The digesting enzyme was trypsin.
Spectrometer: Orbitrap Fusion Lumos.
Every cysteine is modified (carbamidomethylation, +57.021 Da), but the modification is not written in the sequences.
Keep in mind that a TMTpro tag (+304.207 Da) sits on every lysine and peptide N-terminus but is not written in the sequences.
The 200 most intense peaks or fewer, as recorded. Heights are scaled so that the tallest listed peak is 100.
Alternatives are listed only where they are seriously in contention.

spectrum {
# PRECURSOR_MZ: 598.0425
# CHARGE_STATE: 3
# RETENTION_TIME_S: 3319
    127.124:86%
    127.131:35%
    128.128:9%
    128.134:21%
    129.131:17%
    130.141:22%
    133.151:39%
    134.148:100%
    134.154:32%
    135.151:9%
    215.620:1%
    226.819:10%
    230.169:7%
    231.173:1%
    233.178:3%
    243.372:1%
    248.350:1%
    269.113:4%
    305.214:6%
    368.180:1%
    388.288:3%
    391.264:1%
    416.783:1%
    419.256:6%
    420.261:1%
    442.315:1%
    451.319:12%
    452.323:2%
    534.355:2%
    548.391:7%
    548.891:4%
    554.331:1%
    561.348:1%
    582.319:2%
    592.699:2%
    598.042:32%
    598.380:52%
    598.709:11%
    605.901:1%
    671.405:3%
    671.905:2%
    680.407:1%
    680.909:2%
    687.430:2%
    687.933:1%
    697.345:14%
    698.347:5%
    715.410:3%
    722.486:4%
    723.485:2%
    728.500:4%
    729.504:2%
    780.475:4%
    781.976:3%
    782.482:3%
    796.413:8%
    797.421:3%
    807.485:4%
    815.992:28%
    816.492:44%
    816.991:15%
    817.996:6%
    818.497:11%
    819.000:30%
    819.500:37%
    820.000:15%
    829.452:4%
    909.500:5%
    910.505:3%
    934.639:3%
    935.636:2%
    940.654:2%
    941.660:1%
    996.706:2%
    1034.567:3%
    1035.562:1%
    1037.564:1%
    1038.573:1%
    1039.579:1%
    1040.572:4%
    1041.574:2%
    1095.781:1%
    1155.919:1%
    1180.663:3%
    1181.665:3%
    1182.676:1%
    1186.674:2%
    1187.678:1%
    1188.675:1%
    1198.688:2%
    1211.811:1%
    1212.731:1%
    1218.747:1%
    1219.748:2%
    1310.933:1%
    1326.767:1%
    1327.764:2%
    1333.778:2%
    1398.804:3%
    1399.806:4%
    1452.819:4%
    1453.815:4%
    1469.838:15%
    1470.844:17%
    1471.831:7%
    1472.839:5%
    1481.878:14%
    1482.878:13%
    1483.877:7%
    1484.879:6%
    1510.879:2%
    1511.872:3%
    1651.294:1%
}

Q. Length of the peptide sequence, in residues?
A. 7 amino acid residues.

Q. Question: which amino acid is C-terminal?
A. Lysine (K).

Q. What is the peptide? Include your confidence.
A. NYDVIKK
Estimated confidence: 99%
Could also be: none close

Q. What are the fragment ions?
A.
reporter 127.12
reporter 127.13
reporter 128.13
reporter 128.13
reporter 129.13
reporter 130.14
reporter 133.15
reporter 134.15
reporter 134.15
reporter 135.15
cleaved tag 305.21
a1 391.26
b1 419.26
b1 isotope 420.26
y2++ 442.32
y1 451.32
y1 isotope 452.32
y4++ 548.39
y4++ isotope 548.89
a2 554.33
b2 582.32
prec+++ 598.04
prec+++ isotope 598.38
prec+++ 2nd isotope 598.71
y5++ 605.90
b6++ 671.41
b6++ isotope 671.91
y6++ 687.43
y6++ isotope 687.93
b3 697.35
b3 isotope 698.35
b4 796.41
b4 isotope 797.42
b5 909.50
b5 isotope 910.51
y3 996.71
y4 1095.78

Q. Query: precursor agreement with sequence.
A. Error -1.1 ppm vs. calculated m/z 598.0431.